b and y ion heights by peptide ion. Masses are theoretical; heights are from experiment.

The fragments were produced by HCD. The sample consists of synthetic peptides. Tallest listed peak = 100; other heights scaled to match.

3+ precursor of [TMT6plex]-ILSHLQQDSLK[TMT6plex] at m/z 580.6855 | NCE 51
543.3704 | 100 (b3) / 456.3383 | 79 (b2) / 343.2543 | 78 (b1) / 376.2757 | 39 (y1) / 576.3918 | 14 (y3) / 680.4293 | 11 (b4) / 489.3598 | 9 (y2) / 340.7183 | 8 (b4^2+)
691.4188 | 5 (y4) / 819.4774 | 1 (y5)

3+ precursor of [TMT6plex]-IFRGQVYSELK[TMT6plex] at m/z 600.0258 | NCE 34
705.4344 | 100 (y4) / 376.2757 | 91 (y1) / 489.3598 | 83 (y2) / 655.3588 | 70 (b9^2+) / 868.4977 | 52 (y5) / 618.4024 | 49 (y3) / 547.3214 | 36 (b7^2+) / 590.8375 | 33 (b8^2+)
465.7898 | 28 (b6^2+) / 343.2543 | 27 (b1) / 728.4115 | 26 (y10^2+) / 323.7155 | 24 (b3^2+) / 711.9008 | 22 (b10^2+) / 416.2556 | 21 (b5^2+) / 352.2263 | 16 (b4^2+) / 703.4453 | 12 (b4)
548.3160 | 10 (y7^2+) / 654.8773 | 9 (y9^2+) / 967.5662 | 7 (y6) / 1093.6356 | 7 (b7) / 1152.6462 | 7 (y8) / 930.5723 | 6 (b6) / 1309.7102 | 5 (b9) / 353.2209 | 4 (y4^2+)
831.5038 | 4 (b5)

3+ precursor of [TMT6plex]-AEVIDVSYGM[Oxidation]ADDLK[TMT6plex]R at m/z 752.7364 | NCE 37
757.4293 | 100 (b5) / 380.7476 | 59 (y4^2+) / 323.2341 | 58 (y3^2+) / 430.2499 | 48 (b2) / 529.3184 | 48 (b3) / 175.1190 | 28 (y1) / 642.4024 | 27 (b4) / 856.4977 | 26 (b6)
943.5298 | 22 (b7) / 301.2073 | 21 (b1) / 645.4609 | 14 (y3) / 473.7796 | 13 (y6^2+) / 760.4879 | 11 (y4) / 438.2610 | 7 (y5^2+) / 750.3899 | 6 (y11^2+) / 1163.6146 | 6 (b9)
875.5148 | 5 (y5) / 266.6920 | 3 (y2^2+) / 1041.5450 | 3 (b15^2+) / 1106.5931 | 3 (b8) / 532.3768 | 2 (y2) / 575.8080 | 2 (y8^2+) / 657.3397 | 2 (y9^2+) / 700.8557 | 2 (y10^2+)
864.4454 | 2 (y13^2+) / 1150.6088 | 2 (y8) / 807.9034 | 1 (y12^2+) / 913.9796 | 1 (y14^2+) / 1093.5873 | 1 (y7) / 1400.7041 | 1 (y10)

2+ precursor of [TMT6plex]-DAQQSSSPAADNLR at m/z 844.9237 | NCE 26
402.2459 | 100 (y3) / 345.1971 | 39 (b1) / 1287.6014 | 39 (b11) / 933.4475 | 28 (b7) / 544.2928 | 26 (b3) / 672.3514 | 24 (b4) / 756.3999 | 24 (y7) / 175.1190 | 22 (y1)
416.2343 | 17 (b2) / 1017.4960 | 17 (y10) / 1344.6503 | 17 (y13) / 759.3834 | 13 (b5) / 930.4639 | 11 (y9) / 1145.5546 | 11 (y11) / 1273.6132 | 9 (y12) / 517.2729 | 7 (y4)
1172.5745 | 7 (b10) / 1514.7284 | 7 (b13) / 288.2030 | 4 (y2) / 588.3100 | 4 (y5) / 1101.5374 | 4 (b9) / 1401.6444 | 4 (b12)

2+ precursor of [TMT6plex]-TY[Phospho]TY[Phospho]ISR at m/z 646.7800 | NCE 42
175.1190 | 100 (y1) / 262.1510 | 37 (y2) / 675.2952 | 25 (b3) / 331.2179 | 20 (b1) / 918.3249 | 15 (b4) / 574.2476 | 13 (b2) / 375.2350 | 12 (y3) / 1118.4409 | 7 (b6)
719.3124 | 6 (y5) / 618.2647 | 5 (y4) / 962.3420 | 4 (y6) / 1031.4089 | 3 (b5)

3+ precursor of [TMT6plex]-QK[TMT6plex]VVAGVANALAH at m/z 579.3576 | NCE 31
698.9374 | 100 (b10^2+) / 156.0768 | 76 (y1) / 663.4189 | 47 (b9^2+) / 790.9980 | 47 (b12^2+) / 755.4795 | 38 (b11^2+) / 227.1139 | 28 (y2) / 606.3975 | 19 (b8^2+) / 570.8789 | 16 (b7^2+)
457.3154 | 9 (b4^2+) / 521.3447 | 8 (b6^2+) / 407.7812 | 5 (b3^2+) / 492.8340 | 5 (b5^2+) / 340.1979 | 3 (y3) / 358.2470 | 2 (b2^2+) / 1041.6821 | 1 (b6)

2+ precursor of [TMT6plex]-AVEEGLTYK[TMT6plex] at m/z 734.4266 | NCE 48
301.2073 | 100 (b1) / 400.2757 | 37 (b2) / 529.3184 | 33 (b3) / 376.2757 | 30 (y1) / 715.3824 | 29 (b5) / 658.3609 | 19 (b4) / 539.3391 | 17 (y2) / 640.3867 | 11 (y3)
828.4664 | 7 (b6) / 810.4922 | 5 (y5) / 929.5141 | 2 (b7) / 939.5349 | 2 (y6) / 753.4708 | 1 (y4) / 1068.5775 | 1 (y7)

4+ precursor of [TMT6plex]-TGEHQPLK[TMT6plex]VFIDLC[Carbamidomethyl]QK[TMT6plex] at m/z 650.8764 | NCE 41
517.2819 | 100 (b3) / 391.7034 | 51 (b5^2+) / 654.3409 | 47 (b4) / 376.2757 | 44 (y1) / 327.6741 | 39 (b4^2+) / 504.3343 | 32 (y2) / 664.3650 | 27 (y3) / 626.3521 | 22 (y8^2+)
777.4490 | 13 (y4) / 388.2393 | 10 (b2) / 892.4760 | 10 (y5) / 910.0494 | 10 (y11^2+) / 782.3994 | 9 (b5) / 483.6257 | 6 (b9^3+) / 675.4007 | 6 (b8^2+) / 331.2179 | 5 (b1)
450.6029 | 5 (b8^3+) / 912.5247 | 5 (b12^2+) / 332.6861 | 4 (y3^2+) / 724.9349 | 4 (b9^2+) / 804.9810 | 4 (y9^2+) / 1005.5601 | 4 (y6) / 1152.6284 | 4 (y7) / 440.2297 | 3 (b6^2+)
798.4691 | 3 (b10^2+) / 496.7718 | 2 (b7^2+) / 532.6485 | 2 (b10^3+) / 608.6855 | 2 (b12^3+) / 861.5231 | 2 (y10^2+) / 1251.6969 | 2 (y8)

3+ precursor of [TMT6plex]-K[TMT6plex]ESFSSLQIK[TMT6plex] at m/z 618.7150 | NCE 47
376.2757 | 100 (y1) / 489.3598 | 41 (y2) / 358.7390 | 38 (b2^2+) / 402.2550 | 38 (b3^2+) / 519.3052 | 35 (b5^2+) / 562.8212 | 29 (b6^2+) / 475.7892 | 21 (b4^2+) / 617.4184 | 15 (y3)
294.2177 | 11 (b1^2+) / 587.4281 | 11 (b1) / 619.3633 | 8 (b7^2+) / 716.4707 | 7 (b2) / 803.5027 | 6 (b3) / 1037.6031 | 6 (b5) / 1124.6353 | 6 (b6) / 817.5345 | 5 (y5)
950.5712 | 5 (b4) / 683.3926 | 4 (b8^2+) / 730.5024 | 4 (y4) / 452.7869 | 3 (y6^2+) / 904.5665 | 3 (y6) / 1051.6349 | 2 (y7) / 1237.7192 | 2 (b7) / 1138.6670 | 1 (y8)
1267.7096 | 1 (y9)

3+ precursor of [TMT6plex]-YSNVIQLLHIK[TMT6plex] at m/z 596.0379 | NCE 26
626.4187 | 100 (y3) / 313.7130 | 60 (y3^2+) / 376.2757 | 60 (y1) / 489.3598 | 60 (y2) / 649.3770 | 60 (b9^2+) / 693.3769 | 40 (b4) / 705.9189 | 40 (b10^2+) / 1160.6876 | 40 (b8)
739.5027 | 20 (y4) / 806.4610 | 20 (b5) / 934.5195 | 20 (b6) / 1047.6036 | 20 (b7)

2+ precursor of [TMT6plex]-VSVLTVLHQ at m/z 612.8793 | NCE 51
515.3391 | 100 (b3) / 416.2707 | 66 (b2) / 628.4232 | 65 (b4) / 329.2386 | 40 (b1) / 729.4708 | 31 (b5) / 284.1353 | 14 (y2) / 147.0764 | 13 (y1) / 828.5392 | 2 (b6)

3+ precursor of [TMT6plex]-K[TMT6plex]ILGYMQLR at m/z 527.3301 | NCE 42
517.3442 | 100 (b5^2+) / 175.1190 | 94 (y1) / 435.8125 | 81 (b4^2+) / 294.2177 | 50 (b1^2+) / 767.3868 | 34 (y6) / 582.8644 | 33 (b6^2+) / 350.7597 | 32 (b2^2+) / 407.3018 | 25 (b3^2+)
880.4709 | 25 (y7) / 993.5550 | 18 (y8) / 646.8937 | 15 (b7^2+) / 288.2030 | 13 (y2) / 587.4281 | 11 (b1) / 547.3021 | 8 (y4) / 416.2616 | 6 (y3) / 710.3654 | 6 (y5)
870.6177 | 6 (b4) / 703.4357 | 5 (b8^2+) / 1033.6810 | 5 (b5) / 700.5121 | 4 (b2) / 1164.7216 | 2 (b6)

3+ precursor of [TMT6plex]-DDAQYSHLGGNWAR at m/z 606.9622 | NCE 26
660.3212 | 100 (y6) / 523.7407 | 69 (b7^2+) / 773.4053 | 50 (y7) / 909.4152 | 38 (b6) / 580.2827 | 31 (b8^2+) / 455.7357 | 25 (y8^2+) / 580.7834 | 25 (y10^2+) / 659.3198 | 25 (b4)
822.3831 | 19 (b5) / 499.2518 | 12 (y9^2+) / 608.7935 | 12 (b9^2+) / 680.3312 | 12 (y12^2+) / 175.1190 | 6 (y1) / 460.2241 | 6 (b2) / 531.2612 | 6 (b3) / 603.2997 | 6 (y5)
694.3256 | 6 (b11^2+) / 997.4962 | 6 (y9)

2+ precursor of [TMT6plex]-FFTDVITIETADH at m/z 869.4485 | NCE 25
156.0768 | 100 (y1) / 271.1037 | 63 (y2) / 443.1885 | 44 (y4) / 952.5341 | 43 (b6) / 1582.8202 | 39 (b12) / 740.3817 | 32 (b4) / 572.2311 | 31 (y5) / 839.4501 | 29 (b5)
1295.7085 | 27 (b9) / 342.1408 | 26 (y3) / 1053.5818 | 26 (b7) / 786.3629 | 19 (y7) / 1166.6659 | 18 (b8) / 377.2386 | 13 (b1) / 998.5153 | 13 (y9) / 1396.7561 | 12 (b10)
685.3151 | 11 (y6) / 1467.7932 | 9 (b11) / 524.3070 | 8 (b2) / 899.4469 | 7 (y8) / 625.3547 | 5 (b3) / 1361.6583 | 5 (y12) / 1214.5900 | 3 (y11) / 1113.5422 | 2 (y10)